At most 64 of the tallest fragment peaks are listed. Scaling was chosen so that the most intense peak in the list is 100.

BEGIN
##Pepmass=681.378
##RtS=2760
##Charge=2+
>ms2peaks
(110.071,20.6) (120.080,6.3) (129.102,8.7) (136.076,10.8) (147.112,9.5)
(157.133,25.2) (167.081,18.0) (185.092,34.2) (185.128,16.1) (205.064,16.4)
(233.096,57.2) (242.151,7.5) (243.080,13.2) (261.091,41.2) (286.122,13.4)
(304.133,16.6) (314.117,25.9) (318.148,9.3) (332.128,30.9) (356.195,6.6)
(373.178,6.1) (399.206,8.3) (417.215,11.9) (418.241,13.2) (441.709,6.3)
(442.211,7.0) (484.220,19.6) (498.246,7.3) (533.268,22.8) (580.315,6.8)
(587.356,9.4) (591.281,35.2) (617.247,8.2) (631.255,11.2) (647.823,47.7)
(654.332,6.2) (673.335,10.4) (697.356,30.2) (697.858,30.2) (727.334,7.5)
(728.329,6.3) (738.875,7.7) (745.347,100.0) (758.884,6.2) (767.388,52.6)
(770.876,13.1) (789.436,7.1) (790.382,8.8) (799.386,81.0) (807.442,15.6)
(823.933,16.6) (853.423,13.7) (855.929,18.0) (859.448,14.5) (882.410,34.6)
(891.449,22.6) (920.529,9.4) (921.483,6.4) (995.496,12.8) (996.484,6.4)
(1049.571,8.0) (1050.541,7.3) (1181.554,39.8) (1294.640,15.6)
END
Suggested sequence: IAQEIGYPVMIK
Confidence: fairly confident, 90%
Elemental formula: C63H104N14O17S
Monoisotopic mass: 1360.7425 Da
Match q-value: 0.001
Precursor neutral mass: 1360.741 Da
Order not fixed by the main ion series: I1-A2, G6-Y7, P8-I11
Ion assignments: y1 = 147.112, y5 = 587.356, y7 = 807.442, y8 = 920.529, y9 = 1049.571, b2 = 185.128, y1-18 = 129.102, y10-18(2+) = 580.315, a2 = 157.133, immonium Y = 136.076
Looks chimeric with: EMALGM(ox)VIGELHPDDRDK/3 at m/z 681.33, with b2 = 261.091, b3 = 332.128, y3 = 418.241, y4 = 533.268, y6 = 745.347, y7 = 882.410, y8 = 995.496, y10 = 1181.554, y11 = 1294.640

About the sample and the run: The sample was prepared from Scophthalmus maximus. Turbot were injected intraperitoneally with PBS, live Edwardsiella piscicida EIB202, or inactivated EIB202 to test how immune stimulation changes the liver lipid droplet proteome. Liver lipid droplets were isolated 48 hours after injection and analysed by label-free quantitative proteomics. Sample details: material: liver lipid droplets; time: 48 hours post-injection; treatment: PBS injection (control). The sample was digested using trypsin. Peptides were fragmented with HCD and the spectra were recorded on Q Exactive HF.